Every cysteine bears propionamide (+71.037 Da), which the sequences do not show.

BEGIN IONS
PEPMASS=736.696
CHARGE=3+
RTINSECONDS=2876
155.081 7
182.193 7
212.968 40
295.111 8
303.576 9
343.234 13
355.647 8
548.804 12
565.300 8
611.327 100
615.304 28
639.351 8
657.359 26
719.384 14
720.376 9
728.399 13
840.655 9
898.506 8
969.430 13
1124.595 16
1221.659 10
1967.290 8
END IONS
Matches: {"SQGGGDSISPTPPEGLAPGVEAGK": "60%"}
Annotated peaks:
* 155.08 = internal-PG
* 565.30 = internal-PPEGLA
* 611.33 = y13++
* 639.35 = y7-H2O+
* 657.36 = y7+
* 728.40 = y8+
* 898.51 = y10+
* 969.43 = b11-H2O+
* 1124.60 = y12+
* 1221.66 = y13+

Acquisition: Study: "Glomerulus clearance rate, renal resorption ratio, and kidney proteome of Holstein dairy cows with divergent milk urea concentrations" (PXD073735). This one is from Bos taurus. Experimental condition: strain: German Holstein; material: kidney cortex and medulla; medium: total mixed ration, 15% crude protein. Protein cleavage by trypsin. The peptides were measured on Q Exactive HF.